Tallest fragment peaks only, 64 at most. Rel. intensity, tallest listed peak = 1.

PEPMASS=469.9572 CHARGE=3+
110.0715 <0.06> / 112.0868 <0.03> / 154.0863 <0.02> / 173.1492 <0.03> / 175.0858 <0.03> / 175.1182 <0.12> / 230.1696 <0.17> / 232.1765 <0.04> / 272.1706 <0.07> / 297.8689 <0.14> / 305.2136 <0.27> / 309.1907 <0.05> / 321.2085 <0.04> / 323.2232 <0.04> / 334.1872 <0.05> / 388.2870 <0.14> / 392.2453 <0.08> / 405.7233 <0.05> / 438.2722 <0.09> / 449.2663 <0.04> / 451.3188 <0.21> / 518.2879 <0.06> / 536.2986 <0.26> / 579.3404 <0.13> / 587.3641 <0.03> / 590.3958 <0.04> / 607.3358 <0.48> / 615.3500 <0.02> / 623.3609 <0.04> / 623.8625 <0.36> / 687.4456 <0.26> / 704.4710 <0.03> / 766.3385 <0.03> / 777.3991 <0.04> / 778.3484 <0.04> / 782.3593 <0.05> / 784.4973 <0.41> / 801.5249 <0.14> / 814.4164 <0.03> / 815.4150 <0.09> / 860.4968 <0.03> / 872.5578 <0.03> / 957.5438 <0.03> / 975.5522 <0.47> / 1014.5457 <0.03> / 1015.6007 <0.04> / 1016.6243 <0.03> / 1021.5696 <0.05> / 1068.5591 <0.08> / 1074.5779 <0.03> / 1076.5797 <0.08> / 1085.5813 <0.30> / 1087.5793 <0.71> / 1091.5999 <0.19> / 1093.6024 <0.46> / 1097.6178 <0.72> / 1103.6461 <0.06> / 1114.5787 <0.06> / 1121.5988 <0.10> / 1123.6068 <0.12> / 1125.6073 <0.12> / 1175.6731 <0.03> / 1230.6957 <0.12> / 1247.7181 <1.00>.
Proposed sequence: (+304.21)-SGSAPPRK(+304.21)
Reliability: firm, 99%
Molecular formula: C49[13C]14H108N14[15N]4O17
Error: +0.5 ppm
Intensity explained: 27%
Taxon: Mus musculus
Fragment annotation:
112.0868 → imm(R-NH3)
305.2136 → tag ion
392.2453 → b1
449.2663 → b2
451.3188 → y1
518.2879 → b3-H2O
536.2986 → b3
579.3404 → a4
590.3958 → y2-NH3
607.3358 → b4
687.4456 → y3-NH3
704.4710 → y3
784.4973 → y4-NH3
801.5249 → y4
872.5578 → y5
957.5438 → b7

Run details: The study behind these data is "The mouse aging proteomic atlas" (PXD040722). The sample material stems from Mus musculus. Conditions of this sample: strain: C57BL/6J; genotype: wild type; mixed in run: ages 6, 15, 24 and 30 months. The protease used was trypsin. The experiment used Orbitrap Fusion Lumos as its mass spectrometer.